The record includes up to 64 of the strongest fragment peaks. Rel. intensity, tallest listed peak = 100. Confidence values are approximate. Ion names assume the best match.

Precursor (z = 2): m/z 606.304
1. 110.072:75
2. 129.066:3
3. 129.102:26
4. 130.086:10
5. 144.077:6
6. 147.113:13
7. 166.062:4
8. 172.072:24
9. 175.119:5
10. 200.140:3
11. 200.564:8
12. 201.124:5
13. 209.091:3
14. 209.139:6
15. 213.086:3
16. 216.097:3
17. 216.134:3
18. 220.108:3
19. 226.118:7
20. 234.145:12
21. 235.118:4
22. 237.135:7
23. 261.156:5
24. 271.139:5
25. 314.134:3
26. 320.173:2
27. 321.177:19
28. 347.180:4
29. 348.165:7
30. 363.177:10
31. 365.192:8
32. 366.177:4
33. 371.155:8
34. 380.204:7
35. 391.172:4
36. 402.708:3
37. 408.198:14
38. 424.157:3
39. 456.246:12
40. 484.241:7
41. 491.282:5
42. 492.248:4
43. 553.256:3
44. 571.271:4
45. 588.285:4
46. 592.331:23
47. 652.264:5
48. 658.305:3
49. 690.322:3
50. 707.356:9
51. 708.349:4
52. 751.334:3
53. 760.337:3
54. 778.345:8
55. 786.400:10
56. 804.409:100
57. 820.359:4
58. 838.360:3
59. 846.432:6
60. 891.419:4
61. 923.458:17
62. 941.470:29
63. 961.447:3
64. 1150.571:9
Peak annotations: 147.113 = y1, 261.156 = y2, 846.432 = y8, 492.248 = y9^2, 366.177 = b3, 652.264 = b6, 751.334 = b7, 838.360 = b8, 129.102 = y1-H2O, 130.086 = y1-NH3, 348.165 = b3-H2O, 820.359 = b8-H2O, 201.124 = a2, 424.157 = int. HGND, 110.072 = Imm-H
Proposed peptide: DIHGNDVSLNK [secure]
Mods: none
Explained intensity: 28%
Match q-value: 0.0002
Organism: Apis mellifera
Residues the ladder does not order: D1-I2, G4-D6

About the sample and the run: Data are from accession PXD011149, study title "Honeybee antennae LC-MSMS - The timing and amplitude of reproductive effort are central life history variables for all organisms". The specimen is from Apis mellifera. Proteins were digested with trypsin. Acquisition instrument: Q Exactive.